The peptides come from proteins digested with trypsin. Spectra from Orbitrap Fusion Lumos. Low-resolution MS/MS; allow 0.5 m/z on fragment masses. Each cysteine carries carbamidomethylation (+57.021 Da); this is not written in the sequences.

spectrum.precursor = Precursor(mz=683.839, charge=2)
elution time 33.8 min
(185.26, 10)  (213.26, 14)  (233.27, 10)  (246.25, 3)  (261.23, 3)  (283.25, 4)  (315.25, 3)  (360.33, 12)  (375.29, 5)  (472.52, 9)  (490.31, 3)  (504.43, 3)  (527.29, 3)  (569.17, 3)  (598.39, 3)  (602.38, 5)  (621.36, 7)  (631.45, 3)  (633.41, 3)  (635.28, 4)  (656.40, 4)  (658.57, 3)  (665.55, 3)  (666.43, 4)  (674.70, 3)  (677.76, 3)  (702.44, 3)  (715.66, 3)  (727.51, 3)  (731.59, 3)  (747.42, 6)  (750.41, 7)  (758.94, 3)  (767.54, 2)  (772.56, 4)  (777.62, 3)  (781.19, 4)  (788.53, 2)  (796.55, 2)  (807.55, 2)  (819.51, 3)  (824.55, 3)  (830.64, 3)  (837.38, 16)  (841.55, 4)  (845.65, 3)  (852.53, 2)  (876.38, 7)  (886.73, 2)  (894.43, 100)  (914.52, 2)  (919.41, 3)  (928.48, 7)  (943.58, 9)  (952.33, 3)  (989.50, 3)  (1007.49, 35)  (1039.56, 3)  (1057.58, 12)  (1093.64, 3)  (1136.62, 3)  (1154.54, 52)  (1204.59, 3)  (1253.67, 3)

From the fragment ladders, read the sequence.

The precursor sits at m/z 683.839 with charge 2+, so the neutral mass is 1365.663 Da.

y series, read from the C-terminus, starting from water plus a proton (19.018):
y2 246.25: +227.23 = a mass that would fit A + R, or K/Q + V, or L/I + N
y3 375.29: +129.04 = E
y4 490.31: +115.02 = D
y5 621.36: +131.05 = M
y6 750.41: +129.05 = E
y7 837.38: +86.97 = S
y8 894.43: +57.05 = G
y9 1007.49: +113.06 = L/I
y10 1154.54: +147.05 = F
y11 1253.67: +99.13 = V
Interval from the last y ion to the full peptide (MH+): 113.00 = L/I

Reading from the N-terminal end, the b series starts at a proton (1.007):
b2 213.26: +212.25 = a mass that would fit D + P, or L/I + V
b3 360.33: +147.07 = F

That gives LVFLGSEMDE<227.23>; these steps do not settle the rest. L = Leu or Ile.

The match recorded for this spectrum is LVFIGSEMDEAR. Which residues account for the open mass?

- AR: calculated 227.138, observed 227.23
Peptide mass: 1365.660 Da (calculated).

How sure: very high, 99%
What each peak is:
a2	185.26
b2	213.26
y2	246.25
b3	360.33
y3	375.29
y4	490.31
y9^2	504.43
y5	621.36
y6	750.41
y7	837.38
y8-H2O	876.38
y8	894.43
y9-H2O	989.50
y9	1007.49
a10	1093.64
y10-H2O	1136.62
y10	1154.54
y11	1253.67